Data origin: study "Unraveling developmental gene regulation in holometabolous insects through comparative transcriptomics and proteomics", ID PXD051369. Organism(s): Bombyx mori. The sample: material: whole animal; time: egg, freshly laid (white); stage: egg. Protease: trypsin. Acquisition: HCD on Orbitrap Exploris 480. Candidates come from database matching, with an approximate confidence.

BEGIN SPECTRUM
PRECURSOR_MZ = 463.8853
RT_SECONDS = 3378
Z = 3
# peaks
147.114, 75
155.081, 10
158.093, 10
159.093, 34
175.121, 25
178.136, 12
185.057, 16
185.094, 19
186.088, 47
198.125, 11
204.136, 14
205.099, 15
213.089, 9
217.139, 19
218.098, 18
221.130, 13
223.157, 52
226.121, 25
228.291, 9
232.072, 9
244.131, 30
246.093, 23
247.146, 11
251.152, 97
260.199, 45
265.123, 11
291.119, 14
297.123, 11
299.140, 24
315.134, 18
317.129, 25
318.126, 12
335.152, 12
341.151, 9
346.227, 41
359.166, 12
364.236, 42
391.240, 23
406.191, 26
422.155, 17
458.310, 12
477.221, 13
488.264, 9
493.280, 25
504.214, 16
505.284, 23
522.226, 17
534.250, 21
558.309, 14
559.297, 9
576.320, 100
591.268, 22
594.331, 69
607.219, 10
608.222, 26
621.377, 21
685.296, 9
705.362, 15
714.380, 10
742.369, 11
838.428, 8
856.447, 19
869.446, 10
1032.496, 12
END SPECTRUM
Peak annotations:
y1 +K 147.11
y2 +I 260.20
y3 +M 391.24
y4 +N 505.28
y5 +A 576.32
y6 +E 705.36
b4 522.23
b5 +Y 685.30
y4-NH3 488.26
y5-NH3 559.30
b3-H2O 341.15
b4-H2O 504.21
internal EAN-H2O 297.12
internal EAN 315.13
internal ANM 317.13
Sequence: DN[Deamidated]KYYEANMIK, probability 95%
Mods: deamidation on N2
Elemental formula: C61H92N14O21S
Cleavages seen: 7 of 10
Observed mass: 1388.634 Da
Stretches of unproven order: D1-Y4